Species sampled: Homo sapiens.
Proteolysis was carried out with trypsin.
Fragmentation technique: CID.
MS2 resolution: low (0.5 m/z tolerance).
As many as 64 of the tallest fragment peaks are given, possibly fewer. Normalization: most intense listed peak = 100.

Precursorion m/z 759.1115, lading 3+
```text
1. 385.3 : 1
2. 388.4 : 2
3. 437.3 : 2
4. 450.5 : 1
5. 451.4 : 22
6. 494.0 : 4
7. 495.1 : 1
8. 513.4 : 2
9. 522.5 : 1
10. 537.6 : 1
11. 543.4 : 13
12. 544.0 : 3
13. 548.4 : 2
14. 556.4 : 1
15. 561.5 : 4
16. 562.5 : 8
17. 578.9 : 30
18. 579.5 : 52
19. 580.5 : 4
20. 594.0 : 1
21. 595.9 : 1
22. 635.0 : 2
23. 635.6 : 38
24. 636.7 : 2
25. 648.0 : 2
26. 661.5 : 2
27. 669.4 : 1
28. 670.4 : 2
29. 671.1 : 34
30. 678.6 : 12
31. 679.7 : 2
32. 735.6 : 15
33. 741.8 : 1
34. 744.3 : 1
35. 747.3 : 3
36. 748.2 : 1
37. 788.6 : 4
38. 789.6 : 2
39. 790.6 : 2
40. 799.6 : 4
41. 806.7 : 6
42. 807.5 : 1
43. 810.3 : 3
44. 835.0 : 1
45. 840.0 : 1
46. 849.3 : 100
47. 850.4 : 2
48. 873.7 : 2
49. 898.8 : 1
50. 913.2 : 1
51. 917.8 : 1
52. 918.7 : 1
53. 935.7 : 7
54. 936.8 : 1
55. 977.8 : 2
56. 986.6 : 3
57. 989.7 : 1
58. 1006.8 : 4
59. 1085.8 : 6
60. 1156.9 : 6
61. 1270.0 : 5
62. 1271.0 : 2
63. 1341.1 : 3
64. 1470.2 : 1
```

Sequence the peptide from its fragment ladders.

Precursor m/z 759.1115, charge 3+, neutral mass 2274.313 Da.

From a start of water plus a proton (19.018), the y ions read from the C-terminal end:
y1 451.4: +432.4 = K(+304.21)
y2 579.5: +128.1 = Q
y3 678.6: +99.1 = V
y4 806.7: +128.1 = Q
y5 935.7: +129.0 = E
y6 1006.8: +71.1 = A
How far from the last y ion to MH+? 1268.5 = an unassigned stretch

b ladder, read from the N-terminal end, beginning with a proton (1.007):
b? 873.7: +872.7 = an unassigned stretch
b? 986.6: +112.9 = L/I
b? 1085.8: +99.2 = V
b? 1156.9: +71.1 = A
b? 1270.0: +113.1 = L/I
b? 1341.1: +71.1 = A

Putting the steps together: <gap 872.7>LVALAEQVQK[+304.2071]. This is not a full sequence. Read L as L or I.

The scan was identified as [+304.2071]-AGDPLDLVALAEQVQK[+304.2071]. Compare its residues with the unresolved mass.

872.7: [+304.2071]-AGDPLD, 872.456 by calculation
Total: 2274.308 Da calculated, 2274.313 Da from the precursor.

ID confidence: confident
Assignments: 849.3 -> b14^2+ | 579.5 -> y2 | 635.6 -> b10^2+ | 671.1 -> b11^2+ | 578.9 -> b9^2+ | 451.4 -> y1 | 735.6 -> b12^2+ | 543.4 -> b8^2+ | 678.6 -> y3 | 562.5 -> y2-NH3 | 935.7 -> y5 | 1085.8 -> b8 | 806.7 -> y4 | 1156.9 -> b9 | 1270.0 -> b10 | 580.5 -> y2 13C | 1006.8 -> y6 | 788.6 -> y4-H2O | 799.6 -> b13^2+ | 561.5 -> y2-H2O | 494.0 -> b7^2+ | 1341.1 -> b11 | 986.6 -> b7 | 873.7 -> b6 | 679.7 -> y3 13C | 789.6 -> y4-H2O 13C | 1271.0 -> b10 13C | 936.8 -> y5 13C | 807.5 -> y4 13C